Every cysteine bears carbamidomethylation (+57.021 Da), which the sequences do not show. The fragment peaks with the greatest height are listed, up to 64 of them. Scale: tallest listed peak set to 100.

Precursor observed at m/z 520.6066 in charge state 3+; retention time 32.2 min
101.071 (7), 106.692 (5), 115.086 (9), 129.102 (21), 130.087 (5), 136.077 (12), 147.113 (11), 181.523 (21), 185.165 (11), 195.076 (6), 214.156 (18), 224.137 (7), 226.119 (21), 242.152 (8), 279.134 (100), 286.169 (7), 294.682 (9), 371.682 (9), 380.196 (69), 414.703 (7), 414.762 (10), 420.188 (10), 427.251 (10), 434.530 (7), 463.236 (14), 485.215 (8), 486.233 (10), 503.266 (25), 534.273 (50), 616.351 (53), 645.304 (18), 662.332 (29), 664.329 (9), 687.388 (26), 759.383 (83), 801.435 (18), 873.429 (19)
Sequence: M(+15.99)KLNLANPQAGMQK
ID confidence: 99%
Monoisotopic mass: 1558.7960 Da | Backbone bonds with an ion: 8 of 13 | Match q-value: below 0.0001 | Source protein: Ribosomal protein RPS6 (TGRH88_009220, A0A7J6KCE7) | Protein's organism: Toxoplasma gondii
Interpreted peaks:
147.113	y1
463.236	y4
534.273	y5
662.332	y6
759.383	y7
380.196	y7^2+
873.429	y8
503.266	b4
616.351	b5
687.388	b6
801.435	b7
129.102	y1-H2O
130.087	y1-NH3
645.304	y6-NH3
371.682	y7-NH3^2+
226.119	internal PQ
101.071	immonium Q

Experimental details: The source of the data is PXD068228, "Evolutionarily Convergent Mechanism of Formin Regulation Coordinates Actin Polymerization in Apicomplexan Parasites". Species sampled: Toxoplasma gondii ME49. The sample: strain: ME49; extract: in-gel tryptic digest. Proteins were digested with trypsin. Spectra were acquired on Orbitrap Eclipse.